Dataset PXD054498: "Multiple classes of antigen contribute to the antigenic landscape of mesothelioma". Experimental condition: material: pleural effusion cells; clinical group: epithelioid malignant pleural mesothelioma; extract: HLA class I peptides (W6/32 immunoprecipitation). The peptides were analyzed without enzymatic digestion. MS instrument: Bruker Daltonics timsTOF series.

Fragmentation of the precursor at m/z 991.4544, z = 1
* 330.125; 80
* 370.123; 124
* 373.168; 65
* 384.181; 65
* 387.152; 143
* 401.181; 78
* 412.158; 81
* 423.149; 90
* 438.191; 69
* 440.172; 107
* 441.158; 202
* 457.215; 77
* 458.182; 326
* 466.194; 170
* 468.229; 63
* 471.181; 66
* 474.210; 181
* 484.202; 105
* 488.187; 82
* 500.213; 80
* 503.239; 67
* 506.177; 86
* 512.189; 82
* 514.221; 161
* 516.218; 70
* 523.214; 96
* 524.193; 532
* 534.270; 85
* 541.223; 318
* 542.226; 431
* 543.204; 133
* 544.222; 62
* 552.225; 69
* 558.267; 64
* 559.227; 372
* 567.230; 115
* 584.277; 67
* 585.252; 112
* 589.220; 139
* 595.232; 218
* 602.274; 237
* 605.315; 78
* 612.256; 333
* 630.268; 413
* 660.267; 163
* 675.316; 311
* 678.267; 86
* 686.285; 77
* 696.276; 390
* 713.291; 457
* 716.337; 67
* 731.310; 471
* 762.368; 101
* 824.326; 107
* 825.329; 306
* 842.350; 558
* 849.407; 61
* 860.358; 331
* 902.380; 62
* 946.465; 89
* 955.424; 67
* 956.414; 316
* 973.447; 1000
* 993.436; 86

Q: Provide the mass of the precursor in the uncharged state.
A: The expression (m/z − 1.00728) × 1 evaluates to 990.447 Da.

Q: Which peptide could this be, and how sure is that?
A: QEEATATEL
Posterior probability: 0.99
Competing matches: none close

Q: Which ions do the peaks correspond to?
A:
mz,ion
534.270,y5
605.315,y6
387.152,b3
458.182,b4
559.227,b5
630.268,b6
731.310,b7
860.358,b8
716.337,y7-H2O
440.172,b4-H2O
441.158,b4-NH3
541.223,b5-H2O
612.256,b6-H2O
713.291,b7-H2O
842.350,b8-H2O
602.274,a6
973.447,prec-H2O
330.125,int EEA
373.168,int EATA

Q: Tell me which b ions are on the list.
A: b3, b4, b5, b6, b7 and b8.

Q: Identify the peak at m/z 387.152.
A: m/z 387.152 corresponds to b3, i.e. the first 3 residues (QEE), charge 1+.

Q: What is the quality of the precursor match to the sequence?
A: Error in ppm: -3.5 (calculated m/z 991.4578).

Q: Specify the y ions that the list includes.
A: y5 and y6.